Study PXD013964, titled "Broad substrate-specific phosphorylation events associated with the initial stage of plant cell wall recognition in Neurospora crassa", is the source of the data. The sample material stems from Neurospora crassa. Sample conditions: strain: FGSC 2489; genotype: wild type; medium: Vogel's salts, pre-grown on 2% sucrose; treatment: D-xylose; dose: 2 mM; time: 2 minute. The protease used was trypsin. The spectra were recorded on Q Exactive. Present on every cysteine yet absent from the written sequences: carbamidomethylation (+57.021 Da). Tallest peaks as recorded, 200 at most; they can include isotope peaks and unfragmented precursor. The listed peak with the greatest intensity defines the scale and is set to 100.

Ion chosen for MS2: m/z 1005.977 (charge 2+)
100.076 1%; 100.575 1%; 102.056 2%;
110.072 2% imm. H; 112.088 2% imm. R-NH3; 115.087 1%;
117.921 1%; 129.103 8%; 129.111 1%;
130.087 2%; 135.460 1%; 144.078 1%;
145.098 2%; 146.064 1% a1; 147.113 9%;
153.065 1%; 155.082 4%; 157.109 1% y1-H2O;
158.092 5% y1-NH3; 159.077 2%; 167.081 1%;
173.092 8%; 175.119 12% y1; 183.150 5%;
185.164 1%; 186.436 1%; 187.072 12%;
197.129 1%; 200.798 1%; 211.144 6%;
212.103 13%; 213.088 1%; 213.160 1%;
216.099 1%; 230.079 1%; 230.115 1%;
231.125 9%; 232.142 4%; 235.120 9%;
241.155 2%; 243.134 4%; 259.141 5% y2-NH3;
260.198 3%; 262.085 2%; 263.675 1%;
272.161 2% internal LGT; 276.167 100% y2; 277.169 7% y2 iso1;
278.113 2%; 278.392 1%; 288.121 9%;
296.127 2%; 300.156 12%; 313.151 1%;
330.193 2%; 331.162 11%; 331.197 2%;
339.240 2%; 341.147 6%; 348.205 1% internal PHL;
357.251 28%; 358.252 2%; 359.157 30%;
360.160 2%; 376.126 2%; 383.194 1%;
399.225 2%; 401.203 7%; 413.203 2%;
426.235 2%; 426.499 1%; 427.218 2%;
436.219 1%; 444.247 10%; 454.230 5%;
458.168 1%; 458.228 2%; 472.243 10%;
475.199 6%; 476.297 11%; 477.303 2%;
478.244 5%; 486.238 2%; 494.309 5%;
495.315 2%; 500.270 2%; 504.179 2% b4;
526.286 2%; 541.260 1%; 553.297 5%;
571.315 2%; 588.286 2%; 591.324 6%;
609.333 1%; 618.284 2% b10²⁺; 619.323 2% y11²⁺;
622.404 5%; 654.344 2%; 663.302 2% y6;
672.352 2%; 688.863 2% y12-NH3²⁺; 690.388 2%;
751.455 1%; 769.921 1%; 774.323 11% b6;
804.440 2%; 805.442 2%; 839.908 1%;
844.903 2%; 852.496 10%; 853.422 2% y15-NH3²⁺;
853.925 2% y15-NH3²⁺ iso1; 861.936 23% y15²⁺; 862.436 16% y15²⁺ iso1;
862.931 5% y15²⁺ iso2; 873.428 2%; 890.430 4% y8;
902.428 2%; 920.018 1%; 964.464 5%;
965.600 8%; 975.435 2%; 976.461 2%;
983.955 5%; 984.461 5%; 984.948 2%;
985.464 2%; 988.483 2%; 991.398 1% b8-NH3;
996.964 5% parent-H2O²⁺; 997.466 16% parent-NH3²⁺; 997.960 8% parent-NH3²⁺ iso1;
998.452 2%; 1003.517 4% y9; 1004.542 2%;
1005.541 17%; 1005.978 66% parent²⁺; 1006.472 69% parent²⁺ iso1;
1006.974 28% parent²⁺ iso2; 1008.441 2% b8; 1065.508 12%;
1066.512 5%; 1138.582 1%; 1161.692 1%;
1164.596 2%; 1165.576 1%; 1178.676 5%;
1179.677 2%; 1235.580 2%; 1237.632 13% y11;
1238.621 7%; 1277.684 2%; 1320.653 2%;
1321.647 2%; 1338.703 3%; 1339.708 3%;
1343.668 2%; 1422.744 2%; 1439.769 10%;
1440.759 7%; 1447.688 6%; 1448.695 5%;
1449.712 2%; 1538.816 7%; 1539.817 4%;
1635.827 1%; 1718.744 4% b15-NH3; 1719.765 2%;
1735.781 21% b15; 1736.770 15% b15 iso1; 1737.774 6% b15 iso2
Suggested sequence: [Acetyl]-MDNTNRPHLNLGTNDTR
Posterior probability: 99%
Lower-ranked matches: none close
Molecular formula: C80H131N29O30S; Theoretical neutral mass: 2009.9337 Da; Explained intensity: 47%; Cleavages seen: 9 of 16; Source protein: Serine/threonine-protein kinase cot-1 (cot-1, P38679); Protein positions: 1-17; Measured neutral mass: 2009.939 Da; Order not fixed by the main ion series: M1-D2, N3-T4, N5-R6, P7-H8, G12-D15